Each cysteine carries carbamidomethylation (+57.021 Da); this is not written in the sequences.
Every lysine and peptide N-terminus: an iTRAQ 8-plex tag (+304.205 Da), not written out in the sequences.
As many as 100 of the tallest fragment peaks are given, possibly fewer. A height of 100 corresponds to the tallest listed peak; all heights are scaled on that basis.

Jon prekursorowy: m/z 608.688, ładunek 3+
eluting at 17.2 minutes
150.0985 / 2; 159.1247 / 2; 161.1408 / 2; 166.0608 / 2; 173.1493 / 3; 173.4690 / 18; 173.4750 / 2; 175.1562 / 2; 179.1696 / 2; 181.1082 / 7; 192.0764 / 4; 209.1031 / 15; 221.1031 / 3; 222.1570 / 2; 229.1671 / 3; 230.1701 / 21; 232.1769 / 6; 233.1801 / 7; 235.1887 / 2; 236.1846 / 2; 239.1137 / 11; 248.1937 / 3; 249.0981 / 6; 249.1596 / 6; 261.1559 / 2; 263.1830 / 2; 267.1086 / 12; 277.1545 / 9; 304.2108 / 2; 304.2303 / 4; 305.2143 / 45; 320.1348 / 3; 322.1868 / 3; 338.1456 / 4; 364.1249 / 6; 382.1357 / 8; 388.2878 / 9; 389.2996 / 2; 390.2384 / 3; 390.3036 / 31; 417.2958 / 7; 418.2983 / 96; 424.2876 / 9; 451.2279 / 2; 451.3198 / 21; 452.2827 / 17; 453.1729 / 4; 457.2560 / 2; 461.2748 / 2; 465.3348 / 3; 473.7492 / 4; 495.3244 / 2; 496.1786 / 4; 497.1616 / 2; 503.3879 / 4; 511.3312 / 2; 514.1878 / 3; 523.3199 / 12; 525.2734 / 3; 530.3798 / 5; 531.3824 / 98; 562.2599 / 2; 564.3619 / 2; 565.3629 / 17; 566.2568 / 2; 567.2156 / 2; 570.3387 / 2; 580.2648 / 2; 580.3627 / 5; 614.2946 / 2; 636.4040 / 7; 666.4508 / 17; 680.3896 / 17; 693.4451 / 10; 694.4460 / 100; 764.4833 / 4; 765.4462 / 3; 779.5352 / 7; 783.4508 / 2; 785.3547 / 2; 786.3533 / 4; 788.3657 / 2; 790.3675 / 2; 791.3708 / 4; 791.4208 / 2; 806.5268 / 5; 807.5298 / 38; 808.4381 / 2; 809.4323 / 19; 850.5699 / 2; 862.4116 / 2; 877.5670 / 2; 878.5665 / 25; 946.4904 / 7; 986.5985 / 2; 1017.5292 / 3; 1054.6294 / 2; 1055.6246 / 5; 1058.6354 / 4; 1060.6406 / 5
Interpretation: IIYLAHEDNK
Confidence: almost certain
Close rivals: -
Monoisotopic mass: 1823.0403 Da
Share of listed intensity explained: 72%
Cleavages seen: 9 of 9
Protein: Probable proteasome subunit alpha type-7 (PRE10, P21242)
Location: 199-208
Protein's organism: Saccharomyces cerevisiae
Precursor neutral mass: 1823.042 Da
Stretches of unproven order: none
Labelled peaks: 694.45 b(3), 531.38 b(2), 418.30 b(1), 305.21 tag ion, 807.53 b(4), 390.30 a(1), 878.57 b(5), 451.32 y(1), 809.43 y(4), 666.45 a(3), 565.36 y(2), 680.39 y(3), 209.10 internal AH, 267.11 internal HE, 239.11 internal HE-CO, 277.15 internal IY, 382.14 internal HED, 779.54 a(4), 181.11 internal AH-CO, 946.49 y(5), 364.12 internal HED-H2O, 249.16 internal IY-CO, 249.10 internal HE-H2O, 473.75 y(5) 2+, 338.15 internal AHE, 453.17 internal AHED, 496.18 internal HEDN, 503.39 a(2), 390.24 internal IYL, 1017.53 y(6), 322.19 internal LAH, 320.13 internal AHE-H2O, 451.23 internal LAHE, 850.57 a(5), 791.42 y(4)-H2O, 461.27 internal IYLA

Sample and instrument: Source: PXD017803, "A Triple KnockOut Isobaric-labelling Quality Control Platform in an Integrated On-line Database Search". Sampled organism(s): Saccharomyces cerevisiae. The study presents a quality control platform for isobaric-tag (TMTpro) quantification built on a Triple Knock-Out yeast digest standard, in which knockout channels reveal ratio compression from ion interference. Labelled standard digests are acquired with different acquisition methods to compare interference and instrument performance. The digest was prepared with trypsin. The fragments were produced by HCD.